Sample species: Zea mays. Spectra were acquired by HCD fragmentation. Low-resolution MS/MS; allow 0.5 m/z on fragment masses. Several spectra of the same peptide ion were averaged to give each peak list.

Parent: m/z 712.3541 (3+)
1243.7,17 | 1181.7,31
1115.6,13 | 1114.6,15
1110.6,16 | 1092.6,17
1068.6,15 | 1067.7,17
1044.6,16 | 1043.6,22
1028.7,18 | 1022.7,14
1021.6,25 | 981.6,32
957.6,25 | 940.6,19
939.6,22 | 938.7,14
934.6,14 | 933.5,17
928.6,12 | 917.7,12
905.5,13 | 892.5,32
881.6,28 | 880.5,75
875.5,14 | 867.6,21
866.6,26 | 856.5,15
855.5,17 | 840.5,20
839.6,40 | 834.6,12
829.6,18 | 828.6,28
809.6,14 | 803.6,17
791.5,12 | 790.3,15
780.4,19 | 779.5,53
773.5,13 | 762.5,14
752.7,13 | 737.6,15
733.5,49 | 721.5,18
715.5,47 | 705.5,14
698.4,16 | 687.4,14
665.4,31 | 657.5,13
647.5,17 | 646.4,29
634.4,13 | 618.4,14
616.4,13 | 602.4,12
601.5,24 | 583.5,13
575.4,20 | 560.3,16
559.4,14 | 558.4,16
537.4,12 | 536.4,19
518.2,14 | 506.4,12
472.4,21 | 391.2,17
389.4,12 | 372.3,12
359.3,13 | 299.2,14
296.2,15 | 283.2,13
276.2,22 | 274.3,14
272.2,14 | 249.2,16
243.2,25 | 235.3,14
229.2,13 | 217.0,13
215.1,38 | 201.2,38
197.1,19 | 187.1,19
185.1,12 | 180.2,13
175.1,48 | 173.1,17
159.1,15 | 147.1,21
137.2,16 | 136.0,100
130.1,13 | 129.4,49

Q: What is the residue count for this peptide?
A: Its length is 18 residues.

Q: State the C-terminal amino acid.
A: Arginine, symbol R.

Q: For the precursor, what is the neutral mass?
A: The expression (m/z − 1.00728) × 3 evaluates to 2134.040 Da.

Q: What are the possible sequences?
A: KFVSDGVFYAELNEM(+15.99)LTR (99%)

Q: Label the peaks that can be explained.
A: 175.1: y1 +R, 389.4: y3 +LT, 536.4: y4 +M(+15.99), 665.4: y5 +E, 779.5: y6 +N, 892.5: y7 +L, 1021.6: y8 +E, 1092.6: y9 +A, 634.4: b6, 733.5: b7 +V, 880.5: b8 +F, 1043.6: b9 +Y, 1114.6: b10 +A, 1243.7: b11 +E, 616.4: b6-H2O, 715.5: b7-H2O, 276.2: y2 or b2, 136.0: Imm-Y, 780.4: y6 isotope, 881.6: b8 isotope, 1022.7: y8 isotope, 1044.6: b9 isotope

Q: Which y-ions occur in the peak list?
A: y1, y3, y4, y5, y6, y7, y8 and y9.

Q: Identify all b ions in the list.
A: b6, b7, b8, b9, b10 and b11.

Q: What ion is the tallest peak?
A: m/z 136.0 is assigned as Imm-Y, that is, the immonium ion of tyrosine.

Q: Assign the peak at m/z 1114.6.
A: At m/z 1114.6: b10, corresponding to the first 10 residues (KFVSDGVFYA), charge 1+.